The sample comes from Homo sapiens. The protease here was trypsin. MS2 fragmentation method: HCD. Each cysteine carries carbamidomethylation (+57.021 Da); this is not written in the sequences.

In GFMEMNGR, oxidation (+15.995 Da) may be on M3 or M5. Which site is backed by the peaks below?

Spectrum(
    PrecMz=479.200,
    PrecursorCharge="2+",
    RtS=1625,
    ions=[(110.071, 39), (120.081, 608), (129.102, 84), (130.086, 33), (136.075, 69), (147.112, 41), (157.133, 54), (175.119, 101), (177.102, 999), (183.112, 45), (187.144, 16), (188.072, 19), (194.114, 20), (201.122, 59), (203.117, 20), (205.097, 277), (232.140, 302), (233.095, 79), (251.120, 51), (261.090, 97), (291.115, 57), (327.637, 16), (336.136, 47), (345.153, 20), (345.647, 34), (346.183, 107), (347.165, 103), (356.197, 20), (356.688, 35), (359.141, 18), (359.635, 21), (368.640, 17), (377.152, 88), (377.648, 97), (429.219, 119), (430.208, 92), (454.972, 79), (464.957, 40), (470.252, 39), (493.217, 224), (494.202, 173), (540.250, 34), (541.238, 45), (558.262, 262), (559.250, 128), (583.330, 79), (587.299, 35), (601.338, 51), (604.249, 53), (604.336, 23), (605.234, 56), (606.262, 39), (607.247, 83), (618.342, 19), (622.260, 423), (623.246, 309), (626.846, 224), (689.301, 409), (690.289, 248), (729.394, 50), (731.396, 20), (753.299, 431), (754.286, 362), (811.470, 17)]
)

There is a fit between b3 at 336.136, y4 at 493.217 and y5 at 622.260 and M5, and none between b3 at 336.136, y4 at 493.217 and y5 at 622.260 and M3. GFMEM(ox)NGR, with M5 as the site.

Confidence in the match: very strong, 99%
Labelled peaks: 177.102: a2; 120.081: immonium F; 753.299: y6; 622.260: y5; 689.301: y6-CH4SO; 232.140: y2; 205.097: b2; 558.262: y5-CH4SO; 493.217: y4; 429.219: y4-CH4SO; 346.183: y3; 175.119: y1; 261.090: internal ME; 377.152: y6++; 233.095: internal ME-CO; 605.234: y5-NH3; 604.249: y5-H2O; 336.136: b3; 345.153: y6-CH4SO++; 368.640: y6-NH3++